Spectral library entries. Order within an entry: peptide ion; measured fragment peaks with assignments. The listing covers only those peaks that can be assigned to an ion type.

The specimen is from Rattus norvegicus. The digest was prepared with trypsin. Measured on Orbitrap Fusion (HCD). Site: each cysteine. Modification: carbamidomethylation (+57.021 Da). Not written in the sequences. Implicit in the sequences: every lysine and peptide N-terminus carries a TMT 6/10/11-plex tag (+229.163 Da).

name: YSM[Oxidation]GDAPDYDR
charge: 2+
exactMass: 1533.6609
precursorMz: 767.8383
masses: [136.076, 158.092, 175.119, 230.170, 273.119, 365.238, 393.234, 453.209, 480.265, 665.288, 735.349, 736.328]
heights: [8, 8, 39, 100, 6, 12, 6, 20, 5, 5, 14, 16]
ann: ["Y immonium", "y1-NH3", "y1", "tag ion", "y2-NH3", "a1", "b1", "y3", "b2", "y5", "b5-CH4SO", "y6"]
Probability correct: 0.99